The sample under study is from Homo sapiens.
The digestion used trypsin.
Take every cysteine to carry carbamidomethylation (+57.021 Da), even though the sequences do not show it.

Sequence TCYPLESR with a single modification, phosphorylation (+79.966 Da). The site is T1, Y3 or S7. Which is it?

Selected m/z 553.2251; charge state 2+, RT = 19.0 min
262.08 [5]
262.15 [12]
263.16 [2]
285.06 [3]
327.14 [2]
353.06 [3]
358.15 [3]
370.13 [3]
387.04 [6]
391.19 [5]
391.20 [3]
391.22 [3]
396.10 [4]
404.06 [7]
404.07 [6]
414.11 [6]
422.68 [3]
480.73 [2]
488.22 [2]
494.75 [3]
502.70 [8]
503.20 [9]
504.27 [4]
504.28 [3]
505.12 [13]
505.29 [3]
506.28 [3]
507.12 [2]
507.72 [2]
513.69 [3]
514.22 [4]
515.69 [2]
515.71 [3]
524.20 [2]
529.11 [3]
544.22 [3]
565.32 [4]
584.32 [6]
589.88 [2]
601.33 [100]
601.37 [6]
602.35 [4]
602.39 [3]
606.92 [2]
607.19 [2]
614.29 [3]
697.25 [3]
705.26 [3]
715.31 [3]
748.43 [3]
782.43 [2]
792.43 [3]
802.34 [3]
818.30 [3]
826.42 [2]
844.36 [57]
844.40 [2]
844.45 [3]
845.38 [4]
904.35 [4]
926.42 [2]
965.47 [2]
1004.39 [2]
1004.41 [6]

It is Y3, and not T1, that fits y6 2+ at 422.68, y7 2+ at 502.70 and y6 at 844.36. Compatible with y2 at 262.15, b3 at 505.12 and y5 at 601.33: Y3. Not compatible: S7. Site: Y3. Peptide: TCY[Phospho]PLESR.

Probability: 0.99
Fragment matches:
| m/z | ion |
|---|---|
| 601.33 | y5 |
| 844.36 | y6 |
| 505.12 | b3 |
| 262.15 | y2 |
| 503.20 | y7 2+ iso1 |
| 502.70 | y7 2+ |
| 504.27 | y4 |
| 391.20 | y3 |
| 422.68 | y6 2+ |
| 544.22 | precursor-H2O 2+ |
| 697.25 | b5-H2O |
| 1004.39 | y7 |